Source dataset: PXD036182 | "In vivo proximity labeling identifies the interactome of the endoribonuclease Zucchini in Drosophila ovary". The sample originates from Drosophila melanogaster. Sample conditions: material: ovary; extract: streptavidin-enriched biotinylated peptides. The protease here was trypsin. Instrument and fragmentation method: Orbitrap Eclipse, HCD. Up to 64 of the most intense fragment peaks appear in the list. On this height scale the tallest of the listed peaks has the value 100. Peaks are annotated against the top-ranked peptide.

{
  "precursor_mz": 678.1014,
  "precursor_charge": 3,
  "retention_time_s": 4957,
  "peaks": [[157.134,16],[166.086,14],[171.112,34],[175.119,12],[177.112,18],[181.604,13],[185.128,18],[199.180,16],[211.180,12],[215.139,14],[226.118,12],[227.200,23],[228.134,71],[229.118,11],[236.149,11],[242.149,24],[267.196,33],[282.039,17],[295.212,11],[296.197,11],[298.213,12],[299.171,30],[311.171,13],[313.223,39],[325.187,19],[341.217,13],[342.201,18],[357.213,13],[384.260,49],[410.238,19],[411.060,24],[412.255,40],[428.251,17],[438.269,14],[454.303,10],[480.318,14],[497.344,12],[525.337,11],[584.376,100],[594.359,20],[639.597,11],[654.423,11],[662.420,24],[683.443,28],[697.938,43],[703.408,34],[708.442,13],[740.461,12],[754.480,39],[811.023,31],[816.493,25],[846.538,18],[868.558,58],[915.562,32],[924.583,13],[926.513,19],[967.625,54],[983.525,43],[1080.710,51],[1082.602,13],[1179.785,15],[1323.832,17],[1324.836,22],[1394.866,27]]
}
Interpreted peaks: [(157.134, "LA-CO internal"), (171.112, "b2"), (185.128, "LA internal"), (226.118, "PQ internal"), (228.134, "b3"), (242.149, "GLA internal"), (298.213, "LAI internal"), (313.223, "a4"), (325.187, "VPQ internal"), (341.217, "b4"), (357.213, "GSVL internal"), (384.260, "a5"), (412.255, "b5"), (438.269, "PQVL internal"), (497.344, "a6"), (525.337, "b6"), (584.376, "y5"), (662.420, "y12^2+"), (683.443, "y6"), (697.938, "y13^2+"), (754.480, "y14^2+"), (811.023, "y15^2+"), (846.538, "y16^2+"), (868.558, "y7"), (967.625, "y8"), (1080.710, "y9"), (1179.785, "y10"), (1323.832, "y12"), (1324.836, "y12 isotope"), (1394.866, "y13")]
Proposed peptide: GLGLAIIAGSVLVK[Carbamidomethyl]VPQVLK
Posterior probability: 75%
Runners-up: something unlisted (confidence 25%)
Precursor neutral mass: 2031.282 Da